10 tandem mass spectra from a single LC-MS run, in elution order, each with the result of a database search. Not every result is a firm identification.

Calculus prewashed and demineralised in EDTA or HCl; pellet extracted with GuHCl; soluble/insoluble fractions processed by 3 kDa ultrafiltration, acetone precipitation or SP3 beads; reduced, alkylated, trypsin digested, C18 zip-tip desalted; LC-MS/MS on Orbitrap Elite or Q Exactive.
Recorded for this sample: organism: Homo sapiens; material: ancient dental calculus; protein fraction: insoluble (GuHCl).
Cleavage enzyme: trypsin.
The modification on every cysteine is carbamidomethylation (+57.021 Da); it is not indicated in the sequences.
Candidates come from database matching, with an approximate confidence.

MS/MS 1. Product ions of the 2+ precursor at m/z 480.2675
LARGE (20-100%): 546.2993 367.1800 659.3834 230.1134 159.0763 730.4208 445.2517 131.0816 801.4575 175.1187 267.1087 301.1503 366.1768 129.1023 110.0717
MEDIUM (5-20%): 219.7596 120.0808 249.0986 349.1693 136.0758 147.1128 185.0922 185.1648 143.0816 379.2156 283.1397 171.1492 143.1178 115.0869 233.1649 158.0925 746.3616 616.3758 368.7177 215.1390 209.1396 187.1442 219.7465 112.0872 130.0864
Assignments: no ion series assigned
Assignment: no peptide assigned

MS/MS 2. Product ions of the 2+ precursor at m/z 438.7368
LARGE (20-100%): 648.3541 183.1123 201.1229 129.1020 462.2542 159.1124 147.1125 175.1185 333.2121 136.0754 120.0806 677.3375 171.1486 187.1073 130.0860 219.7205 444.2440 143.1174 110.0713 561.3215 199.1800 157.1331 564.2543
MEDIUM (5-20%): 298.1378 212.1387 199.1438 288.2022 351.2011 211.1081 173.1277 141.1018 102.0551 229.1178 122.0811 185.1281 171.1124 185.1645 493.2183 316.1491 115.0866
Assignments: y6 at 648.35, a2 at 201.12, y1-H2O at 129.10, y4 at 462.25, y1 at 147.11, y3 at 333.21, y1-NH3 at 130.09, y4-H2O at 444.24, y5 at 561.32, b3-H2O at 298.14, b2-H2O at 211.11, a1 at 102.06, b2 at 229.12, b3 at 316.15
Assignment: EVSVESVK
Posterior probability: 0.90
Next best: none found
Chemical formula: C37H65N9O15
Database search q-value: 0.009
Order not fixed by the main ion series: E1-V2, S6-V7

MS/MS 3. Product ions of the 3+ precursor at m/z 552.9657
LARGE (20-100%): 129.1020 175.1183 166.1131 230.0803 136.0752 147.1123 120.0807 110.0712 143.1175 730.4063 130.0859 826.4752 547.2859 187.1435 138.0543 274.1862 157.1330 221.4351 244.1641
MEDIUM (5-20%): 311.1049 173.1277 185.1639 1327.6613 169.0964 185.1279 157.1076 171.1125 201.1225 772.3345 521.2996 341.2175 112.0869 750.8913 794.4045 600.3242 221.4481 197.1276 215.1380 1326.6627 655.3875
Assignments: no ion series assigned
Assignment: none found

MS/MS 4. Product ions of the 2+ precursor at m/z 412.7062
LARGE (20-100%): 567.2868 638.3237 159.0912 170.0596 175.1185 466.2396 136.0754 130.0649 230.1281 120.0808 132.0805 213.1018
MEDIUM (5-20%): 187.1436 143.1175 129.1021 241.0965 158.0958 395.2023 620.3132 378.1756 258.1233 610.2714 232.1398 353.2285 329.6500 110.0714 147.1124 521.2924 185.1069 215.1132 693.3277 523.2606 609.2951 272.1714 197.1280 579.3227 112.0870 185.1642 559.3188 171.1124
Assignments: y5 at 567.29, y6 at 638.32, Imm-W at 159.09, y1 at 175.12, y4 at 466.24, Imm-Y at 136.08, a2 at 230.13, y3 at 395.20, y6-H2O at 620.31, y3-NH3 at 378.18, b2 at 258.12, y2 at 232.14, y2-NH3 at 215.11, Imm-R-NH3 at 112.09
Assignment: WATAYGR
Posterior probability: 0.98
Next best: none found
Chemical formula: C38H53N11O10
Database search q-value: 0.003
Order not fixed by the main ion series: none

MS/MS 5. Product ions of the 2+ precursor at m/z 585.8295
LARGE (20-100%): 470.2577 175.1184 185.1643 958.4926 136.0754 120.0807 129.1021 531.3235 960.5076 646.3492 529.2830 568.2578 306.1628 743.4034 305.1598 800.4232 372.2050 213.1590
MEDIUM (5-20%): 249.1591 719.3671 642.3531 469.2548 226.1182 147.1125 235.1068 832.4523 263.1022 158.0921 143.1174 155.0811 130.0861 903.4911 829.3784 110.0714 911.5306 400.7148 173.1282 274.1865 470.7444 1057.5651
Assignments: y1 at 175.12, y9 at 960.51, y10^2 at 529.28, y6 at 719.37, internal PGA at 226.12, y7 at 832.45, y1-NH3 at 158.09, y8 at 903.49, y2 at 274.19, y10 at 1057.57
Assignment: LPGALTQSEVR
Posterior probability: 0.98
Next best: none found
Chemical formula: C50H87N15O17
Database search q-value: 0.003
Order not fixed by the main ion series: T6-E9

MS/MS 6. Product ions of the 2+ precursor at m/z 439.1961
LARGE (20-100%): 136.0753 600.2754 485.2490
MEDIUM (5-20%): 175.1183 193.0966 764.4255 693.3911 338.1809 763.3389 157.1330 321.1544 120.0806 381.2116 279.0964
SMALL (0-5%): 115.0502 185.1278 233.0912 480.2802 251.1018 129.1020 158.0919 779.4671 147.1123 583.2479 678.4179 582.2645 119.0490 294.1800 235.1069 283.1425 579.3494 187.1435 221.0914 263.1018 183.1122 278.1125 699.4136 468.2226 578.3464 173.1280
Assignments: no ion series assigned
Assignment: no peptide assigned

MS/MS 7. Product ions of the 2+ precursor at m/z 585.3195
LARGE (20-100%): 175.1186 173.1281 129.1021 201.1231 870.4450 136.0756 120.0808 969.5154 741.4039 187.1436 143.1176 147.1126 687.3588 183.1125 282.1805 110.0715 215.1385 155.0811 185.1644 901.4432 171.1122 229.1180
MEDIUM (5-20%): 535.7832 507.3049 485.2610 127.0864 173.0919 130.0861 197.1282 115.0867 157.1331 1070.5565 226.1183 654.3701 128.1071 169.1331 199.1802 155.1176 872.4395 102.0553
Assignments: y1 at 175.12, a2 at 173.13, b2 at 201.12, y7 at 870.45, Imm-F at 120.08, y8 at 969.52, y6 at 741.40, b2-H2O at 183.11, b3-H2O at 282.18, internal VE at 229.12, y9^2 at 535.78, y4 at 507.30, y8^2 at 485.26, y9 at 1070.56, y5 at 654.37, Imm-E at 102.06
Assignment: VTVESFGFKR
Posterior probability: 0.98
Next best: none found
Chemical formula: C54H84N14O15
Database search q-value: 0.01
Order not fixed by the main ion series: G7-K9

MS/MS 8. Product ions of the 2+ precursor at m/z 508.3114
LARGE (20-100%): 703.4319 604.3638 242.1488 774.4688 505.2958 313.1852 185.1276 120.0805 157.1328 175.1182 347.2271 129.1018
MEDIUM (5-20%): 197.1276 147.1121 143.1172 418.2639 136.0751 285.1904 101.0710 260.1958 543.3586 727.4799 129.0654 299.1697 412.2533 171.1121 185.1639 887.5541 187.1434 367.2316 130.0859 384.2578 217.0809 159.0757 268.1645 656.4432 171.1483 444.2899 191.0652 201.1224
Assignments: y7 at 703.43, y6 at 604.36, b3 at 242.15, y8 at 774.47, y5 at 505.30, b4 at 313.19, internal AL at 185.13, internal AL-CO at 157.13, y3 at 347.23, y1-H2O at 129.10, y1 at 147.11, internal AV-CO at 143.12, y4 at 418.26, a4 at 285.19, a2 at 101.07, y2 at 260.20, b2 at 129.07, b5 at 412.25, internal AV at 171.11, y9 at 887.55, y1-NH3 at 130.09, a5 at 384.26, internal SA at 159.08, internal SL at 201.12
Assignment: GALAVVSASLK
Posterior probability: 0.99
Next best: none found
Chemical formula: C45H82N12O14
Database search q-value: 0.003
Order not fixed by the main ion series: G1-A2

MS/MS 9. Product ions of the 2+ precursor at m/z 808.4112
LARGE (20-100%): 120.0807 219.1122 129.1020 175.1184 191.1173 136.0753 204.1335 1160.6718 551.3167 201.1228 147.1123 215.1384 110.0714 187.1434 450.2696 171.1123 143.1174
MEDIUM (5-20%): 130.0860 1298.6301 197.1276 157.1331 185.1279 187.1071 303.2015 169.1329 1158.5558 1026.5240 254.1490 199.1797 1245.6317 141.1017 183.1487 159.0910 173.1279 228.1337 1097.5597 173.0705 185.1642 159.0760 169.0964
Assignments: no ion series assigned
Assignment: no confident match

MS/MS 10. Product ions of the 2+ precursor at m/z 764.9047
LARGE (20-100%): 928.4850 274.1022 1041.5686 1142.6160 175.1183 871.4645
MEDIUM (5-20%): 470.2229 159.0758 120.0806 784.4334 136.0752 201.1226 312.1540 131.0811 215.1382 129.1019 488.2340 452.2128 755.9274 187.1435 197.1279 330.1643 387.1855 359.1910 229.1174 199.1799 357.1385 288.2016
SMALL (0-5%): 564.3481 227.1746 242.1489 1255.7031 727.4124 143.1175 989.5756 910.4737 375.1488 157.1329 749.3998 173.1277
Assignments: no ion series assigned
Assignment: none found